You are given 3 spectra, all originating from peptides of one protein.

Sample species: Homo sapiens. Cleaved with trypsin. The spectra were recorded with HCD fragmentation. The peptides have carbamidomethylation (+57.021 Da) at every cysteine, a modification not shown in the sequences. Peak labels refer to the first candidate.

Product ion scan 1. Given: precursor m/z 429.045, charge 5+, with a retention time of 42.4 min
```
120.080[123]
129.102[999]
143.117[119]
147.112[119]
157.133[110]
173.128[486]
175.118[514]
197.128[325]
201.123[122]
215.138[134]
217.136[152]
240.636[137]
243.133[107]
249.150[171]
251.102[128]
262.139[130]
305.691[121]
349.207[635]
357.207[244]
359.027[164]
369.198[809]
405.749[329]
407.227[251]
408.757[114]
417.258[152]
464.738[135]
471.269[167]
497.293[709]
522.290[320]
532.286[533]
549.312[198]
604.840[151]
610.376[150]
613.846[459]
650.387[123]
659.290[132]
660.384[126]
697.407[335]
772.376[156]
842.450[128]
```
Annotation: 175.118 = y1 +R, 369.198 = y3 +GH, 497.293 = y4 +K, 249.150 = y4²⁺, 610.376 = y5 +L, 305.691 = y5²⁺, 697.407 = y6 +S, 349.207 = y6²⁺, 405.749 = y7²⁺ +L, 471.269 = y8²⁺ +M, 417.258 = b3 +RFL, 532.286 = b4 +D, 660.384 = b5 +K, 240.636 = y4-NH3²⁺, 357.207 = b6-H2O²⁺, 173.128 = internal LS-CO, 201.123 = internal LS, 215.138 = internal LE-CO, 243.133 = internal LE, 120.080 = immonium F
Call: RFLDKALELNMLSLKGHR 99%

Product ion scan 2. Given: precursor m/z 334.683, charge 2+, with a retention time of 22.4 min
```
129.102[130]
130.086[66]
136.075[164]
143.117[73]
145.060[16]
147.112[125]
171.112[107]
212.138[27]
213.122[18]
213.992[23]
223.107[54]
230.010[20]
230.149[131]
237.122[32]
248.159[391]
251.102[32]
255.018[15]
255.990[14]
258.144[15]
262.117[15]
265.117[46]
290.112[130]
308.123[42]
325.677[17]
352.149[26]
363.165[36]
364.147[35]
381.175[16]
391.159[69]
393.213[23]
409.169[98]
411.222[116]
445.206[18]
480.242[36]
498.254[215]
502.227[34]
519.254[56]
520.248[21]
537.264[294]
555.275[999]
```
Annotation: 147.112 = y1 +K, 248.159 = y2 +T, 411.222 = y3 +Y, 498.254 = y4 +S, 555.275 = y5 +G, 171.112 = b2 +LG, 258.144 = b3 +S, 129.102 = y1-H2O, 130.086 = y1-NH3, 393.213 = y3-H2O, 480.242 = y4-H2O, 537.264 = y5-H2O, 143.117 = a2, 230.149 = a3, 325.677 = precursor-H2O²⁺, 145.060 = internal GS, 223.107 = internal SY-CO, 237.122 = internal YT-CO, 251.102 = internal SY, 265.117 = internal YT, 290.112 = internal GSY-H2O, 308.123 = internal GSY, 352.149 = internal SYT, 409.169 = internal GSYT, 136.075 = immonium Y
Call: LGSYTK 99%

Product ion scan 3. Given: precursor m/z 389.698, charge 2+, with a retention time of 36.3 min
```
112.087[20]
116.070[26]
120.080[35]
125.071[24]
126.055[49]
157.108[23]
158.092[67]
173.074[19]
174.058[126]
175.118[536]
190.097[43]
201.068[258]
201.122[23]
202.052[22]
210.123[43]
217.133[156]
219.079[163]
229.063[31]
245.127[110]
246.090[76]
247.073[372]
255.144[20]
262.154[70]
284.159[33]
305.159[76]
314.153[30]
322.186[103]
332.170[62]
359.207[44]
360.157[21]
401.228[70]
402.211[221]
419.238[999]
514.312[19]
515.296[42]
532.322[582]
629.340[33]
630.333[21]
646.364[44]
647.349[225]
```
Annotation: 175.118 = y1 +R, 322.186 = y2 +F, 419.238 = y3 +P, 532.322 = y4 +I, 647.349 = y5 +N[+0.9840], 247.073 = b2 +MN[+0.9840], 360.157 = b3 +I, 157.108 = y1-H2O, 158.092 = y1-NH3, 305.159 = y2-NH3, 401.228 = y3-H2O, 402.211 = y3-NH3, 514.312 = y4-H2O, 515.296 = y4-NH3, 229.063 = b2-H2O, 219.079 = a2, 217.133 = internal PF-CO, 245.127 = internal PF, 112.087 = immonium R-NH3, 120.080 = immonium F
Call: MN[+0.9840]IPFR 99%

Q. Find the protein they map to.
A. Phosphoserine aminotransferase (PSAT1, Q9Y617).

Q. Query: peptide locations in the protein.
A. LGSYTK (128-133), MNIPFR (301-306), RFLDKALELNMLSLKGHR (319-336).

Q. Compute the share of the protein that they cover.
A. Sequence coverage: 30/370 residues, 8%.